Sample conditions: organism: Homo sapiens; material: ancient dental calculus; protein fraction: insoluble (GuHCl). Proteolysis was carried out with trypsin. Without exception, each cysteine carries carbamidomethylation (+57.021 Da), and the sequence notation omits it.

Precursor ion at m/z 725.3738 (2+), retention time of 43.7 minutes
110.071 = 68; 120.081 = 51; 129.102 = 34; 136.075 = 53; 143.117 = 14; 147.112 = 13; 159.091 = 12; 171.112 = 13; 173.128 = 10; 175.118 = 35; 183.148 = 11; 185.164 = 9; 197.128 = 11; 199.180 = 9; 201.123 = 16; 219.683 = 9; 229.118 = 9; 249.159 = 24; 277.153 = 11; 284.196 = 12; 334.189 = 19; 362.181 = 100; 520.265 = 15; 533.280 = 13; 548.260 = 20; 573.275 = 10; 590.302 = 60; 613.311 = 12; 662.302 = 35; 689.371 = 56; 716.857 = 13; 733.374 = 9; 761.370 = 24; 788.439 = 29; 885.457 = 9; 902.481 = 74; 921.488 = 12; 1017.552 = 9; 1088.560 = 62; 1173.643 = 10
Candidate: [Gln->pyro-Glu]-QIHWNVVGPNFR (very high, 99%)
Formula: C68H96N20O16
Theoretical neutral mass: 1448.7313 Da
Explained intensity: 73%
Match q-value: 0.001
Residues the ladder does not order: Q1-I2, P9-F11
Identified fragments: imm H = 110.07; imm F = 120.08; imm W = 159.09; y1 = 175.12; a2 = 197.13; a3 = 334.19; b3 = 362.18; a4 = 520.27; y4 = 533.28; b4 = 548.26; y5-NH3 = 573.28; y5 = 590.30; y10^2 = 613.31; b5 = 662.30; y6 = 689.37; parent-NH3^2 = 716.86; a6 = 733.37; b6 = 761.37; y7 = 788.44; y8-NH3 = 885.46; y8 = 902.48; y9 = 1088.56